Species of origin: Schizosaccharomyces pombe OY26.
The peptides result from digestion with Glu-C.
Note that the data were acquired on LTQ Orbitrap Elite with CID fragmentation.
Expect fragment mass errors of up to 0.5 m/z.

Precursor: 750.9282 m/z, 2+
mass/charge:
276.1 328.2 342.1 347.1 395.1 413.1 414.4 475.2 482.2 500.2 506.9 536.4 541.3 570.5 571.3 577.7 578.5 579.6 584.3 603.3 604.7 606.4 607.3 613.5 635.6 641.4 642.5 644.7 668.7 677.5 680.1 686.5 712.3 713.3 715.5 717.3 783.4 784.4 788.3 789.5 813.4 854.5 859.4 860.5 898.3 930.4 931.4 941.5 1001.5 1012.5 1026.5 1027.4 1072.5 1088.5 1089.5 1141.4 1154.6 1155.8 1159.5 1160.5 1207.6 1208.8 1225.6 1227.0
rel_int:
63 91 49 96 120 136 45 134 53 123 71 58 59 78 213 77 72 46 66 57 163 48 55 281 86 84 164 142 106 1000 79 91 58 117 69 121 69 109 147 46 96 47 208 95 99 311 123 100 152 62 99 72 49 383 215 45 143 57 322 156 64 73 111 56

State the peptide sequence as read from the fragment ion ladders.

Precursor at m/z 750.9282 and 2+, hence neutral mass 1499.842 Da.

Reading from the C-terminal end, the y series starts at water plus a proton (19.018):
y2 276.1: +257.1 = possibly A + W, or C(+57.02) + P, or E + K/Q, or R + T (order not shown)
y3 347.1: +71.0 = A
y4 475.2: +128.1 = K/Q
y5 603.3: +128.1 = K/Q
y6 717.3: +114.0 = N
y7 788.3: +71.0 = A
y8 859.4: +71.1 = A
y9 930.4: +71.0 = A
y10 1001.5: +71.1 = A
y11 1088.5: +87.0 = S
y12 1159.5: +71.0 = A
Remaining mass between the last y ion and MH+: 341.3 = an unresolved gap

From the N-terminus, the b series, with one proton (1.007) as its origin:
b(n) 342.1: +341.1 = an unresolved gap
b(n) 413.1: +71.0 = A
b(n) 500.2: +87.1 = S
b(n) 571.3: +71.1 = A
b(n) 713.3: +142.0 = maybe A + A
b(n) 784.4: +71.1 = A
b(n) 898.3: +113.9 = N
b(n) 1026.5: +128.2 = K/Q
b(n) 1154.6: +128.1 = K/Q
b(n) 1225.6: +71.0 = A
Difference between MH+ less water and the last b ion: 257.2 = possibly A + W, or C(+57.02) + P, or E + K/Q, or R + T (order not shown)

These steps get as far as [gap 341.1]ASAAAAN(K/Q)(K/Q)A[gap 257.1], leaving the gaps open.

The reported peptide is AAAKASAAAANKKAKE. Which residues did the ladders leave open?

Gap 341.1 -> AAAK (341.206)
Gap 257.1 -> KE (257.138)
Total: 1499.842 Da calculated, 1499.842 Da from the precursor.

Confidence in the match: 0.99
Marked peaks: y2 (276.1), b4 (342.1), y3 (347.1), b5-H2O (395.1), b5 (413.1), y4 (475.2), b6-H2O (482.2), b6 (500.2), b7 (571.3), b13++ (577.7), y5 (603.3), b14++ (613.5), b15++ (677.5), b9 (713.3), y15++ (715.5), y6 (717.3), b10 (784.4), y7 (788.3), y7 M+1 (789.5), y8 (859.4), y8 M+1 (860.5), b11 (898.3), y9 (930.4), y9 M+1 (931.4), y10 (1001.5), b12 (1026.5), b12 M+1 (1027.4), y11 (1088.5), y11 M+1 (1089.5), b13 (1154.6), y12 (1159.5), y12 M+1 (1160.5), b14-H2O (1207.6), b14 (1225.6)